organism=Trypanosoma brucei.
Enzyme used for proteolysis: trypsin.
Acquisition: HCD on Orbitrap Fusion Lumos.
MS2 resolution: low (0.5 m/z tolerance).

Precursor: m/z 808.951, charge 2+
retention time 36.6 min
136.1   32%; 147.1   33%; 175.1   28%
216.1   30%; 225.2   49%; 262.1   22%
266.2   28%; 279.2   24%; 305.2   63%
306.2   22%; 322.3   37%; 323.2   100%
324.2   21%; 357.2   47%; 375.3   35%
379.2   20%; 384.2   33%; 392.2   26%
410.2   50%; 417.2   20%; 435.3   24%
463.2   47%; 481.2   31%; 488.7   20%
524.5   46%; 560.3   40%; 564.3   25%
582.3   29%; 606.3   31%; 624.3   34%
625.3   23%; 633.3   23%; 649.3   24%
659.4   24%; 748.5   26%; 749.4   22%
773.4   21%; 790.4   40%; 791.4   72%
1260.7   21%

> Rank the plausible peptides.
  VFHQHVVEAVNPLK (99%)

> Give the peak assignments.
147.1: y1
357.2: y3
435.3: y8^2
384.2: b3
649.3: b5
748.5: b6
488.7: b8^2
524.5: b9^2
1260.7: b11

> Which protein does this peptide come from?
Flavoprotein monooxygenase, putative (Tb09.160.4910, Q38ER6), residues 205 to 218.